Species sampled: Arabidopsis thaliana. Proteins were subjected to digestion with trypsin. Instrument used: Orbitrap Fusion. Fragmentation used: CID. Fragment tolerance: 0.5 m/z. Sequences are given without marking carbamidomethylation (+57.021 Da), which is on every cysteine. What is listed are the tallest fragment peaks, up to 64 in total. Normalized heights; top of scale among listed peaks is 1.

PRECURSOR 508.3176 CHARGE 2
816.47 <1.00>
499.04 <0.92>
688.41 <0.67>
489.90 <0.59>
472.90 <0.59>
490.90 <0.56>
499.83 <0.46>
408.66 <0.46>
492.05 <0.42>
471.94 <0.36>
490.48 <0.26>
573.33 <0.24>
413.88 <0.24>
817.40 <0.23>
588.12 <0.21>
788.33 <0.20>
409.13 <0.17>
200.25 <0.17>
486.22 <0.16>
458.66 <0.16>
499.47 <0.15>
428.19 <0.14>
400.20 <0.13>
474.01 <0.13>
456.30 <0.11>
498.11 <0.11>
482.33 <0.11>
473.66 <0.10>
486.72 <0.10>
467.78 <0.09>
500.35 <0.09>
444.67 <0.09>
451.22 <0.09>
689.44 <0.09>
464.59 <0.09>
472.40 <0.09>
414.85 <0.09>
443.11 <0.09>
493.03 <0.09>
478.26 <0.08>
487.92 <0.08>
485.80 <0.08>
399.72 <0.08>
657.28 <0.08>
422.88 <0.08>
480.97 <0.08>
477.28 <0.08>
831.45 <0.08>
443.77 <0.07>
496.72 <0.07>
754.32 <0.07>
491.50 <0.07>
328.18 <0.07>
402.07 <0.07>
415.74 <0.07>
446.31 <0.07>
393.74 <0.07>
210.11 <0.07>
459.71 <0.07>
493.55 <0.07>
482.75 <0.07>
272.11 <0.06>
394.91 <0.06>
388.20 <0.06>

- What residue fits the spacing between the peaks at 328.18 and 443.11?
  Delta = 114.93; match: aspartate (D) (residue mass 115.03).

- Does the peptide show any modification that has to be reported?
  Negative.

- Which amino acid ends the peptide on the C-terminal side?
  R, that is, arginine.

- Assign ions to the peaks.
  472.40 (y(4)) | 573.33 (y(5)) | 688.41 (y(6)) | 816.47 (y(7)) | 408.66 (y(7)++) | 472.90 (y(8)++) | 200.25 (b(2)) | 328.18 (b(3)) | 443.11 (b(4)) | 657.28 (b(6)) | 499.04 (precursor-H2O++) | 689.44 (y(6) isotope) | 817.40 (y(7) isotope)

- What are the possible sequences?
  AKKDTLLAR, probability 99%

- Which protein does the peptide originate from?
  Membrane-associated protein VIPP1, chloroplastic (VIPP1, O80796), residues 205 to 213; number of other genes with the same peptide: 4.

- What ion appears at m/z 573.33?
  Peak m/z 573.33 -> y(5): the last 5 residues (TLLAR), charge 1+.